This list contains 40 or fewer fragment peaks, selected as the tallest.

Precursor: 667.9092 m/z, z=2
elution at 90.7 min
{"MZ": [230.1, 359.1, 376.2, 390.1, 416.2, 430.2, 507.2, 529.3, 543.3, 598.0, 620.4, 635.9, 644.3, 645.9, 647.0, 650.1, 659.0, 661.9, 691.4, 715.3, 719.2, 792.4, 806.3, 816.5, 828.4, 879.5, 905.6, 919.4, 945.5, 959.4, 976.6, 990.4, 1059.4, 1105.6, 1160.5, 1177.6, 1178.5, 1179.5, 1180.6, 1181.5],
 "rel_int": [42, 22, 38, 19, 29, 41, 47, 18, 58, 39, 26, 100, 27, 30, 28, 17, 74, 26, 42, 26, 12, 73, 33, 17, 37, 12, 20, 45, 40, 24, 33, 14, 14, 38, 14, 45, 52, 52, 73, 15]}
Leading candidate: [TMT6plex]-EAITAIMK[TMT6plex]
Estimated confidence: 99%
PTMs: a TMT 6/10/11-plex tag on the N-terminus and a TMT 6/10/11-plex tag on K8
Formula: C54[13C]8H109N11[15N]2O16S
Error: -0.5 ppm
Intensity explained: 42%
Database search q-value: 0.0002
From protein: Zinc finger protein 638 (ZNF638, Q14966)
Species: Homo sapiens
Assignments:
b1 359.1
y1 376.2
b2 430.2
y2 507.2
b3 543.3
y3 620.4
b4 644.3
precursor-H2O²⁺ 659.0
y4 691.4
b5 715.3
y5 792.4
b6 828.4
y6 905.6
b7 959.4
y7 976.6

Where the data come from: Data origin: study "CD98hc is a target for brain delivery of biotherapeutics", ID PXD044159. This one is from Homo sapiens. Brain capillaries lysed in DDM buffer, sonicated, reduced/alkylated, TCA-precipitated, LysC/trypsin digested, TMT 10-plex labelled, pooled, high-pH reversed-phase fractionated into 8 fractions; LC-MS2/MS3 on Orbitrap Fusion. Protein digestion was performed with trypsin. The peptide ions were fragmented by CID; the mass spectrometer was Orbitrap Fusion. MS2 resolution: low (0.5 m/z tolerance).